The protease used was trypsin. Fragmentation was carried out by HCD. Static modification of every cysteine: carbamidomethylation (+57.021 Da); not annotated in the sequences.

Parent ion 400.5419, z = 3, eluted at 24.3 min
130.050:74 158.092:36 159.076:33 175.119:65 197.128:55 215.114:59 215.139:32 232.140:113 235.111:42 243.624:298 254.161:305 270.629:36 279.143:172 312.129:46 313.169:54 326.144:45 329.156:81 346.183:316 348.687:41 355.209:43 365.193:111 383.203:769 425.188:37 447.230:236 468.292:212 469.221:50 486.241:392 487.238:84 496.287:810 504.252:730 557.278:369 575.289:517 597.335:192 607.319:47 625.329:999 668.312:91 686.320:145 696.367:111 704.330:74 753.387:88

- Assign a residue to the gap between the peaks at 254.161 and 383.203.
  Gap 129.042: glutamate (E), residue mass 129.043.

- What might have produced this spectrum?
  RPELEAGTNGR
Reliability: near certain

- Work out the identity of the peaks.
  y(1)-NH3+ = 158.092, internal GT = 159.076, y(1)+ = 175.119, y(2)-NH3+ = 215.114, y(2)+ = 232.140, y(5)-H2O++ = 243.624, b(2)+ = 254.161, y(6)-H2O++ = 279.143, b(5)++ = 313.169, y(3)-NH3+ = 329.156, y(3)+ = 346.183, b(6)++ = 348.687, a(3)+ = 355.209, b(3)-H2O+ = 365.193, b(3)+ = 383.203, y(4)+ = 447.230, a(4)+ = 468.292, y(5)-H2O+ = 486.241, b(4)+ = 496.287, y(5)+ = 504.252, y(6)-H2O+ = 557.278, y(6)+ = 575.289, a(5)+ = 597.335, b(5)-H2O+ = 607.319, b(5)+ = 625.329, y(7)-H2O+ = 686.320, b(6)+ = 696.367, y(7)+ = 704.330, b(7)+ = 753.387

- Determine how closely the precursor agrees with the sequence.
  Theoretical m/z 400.5424; mass error -1.3 ppm.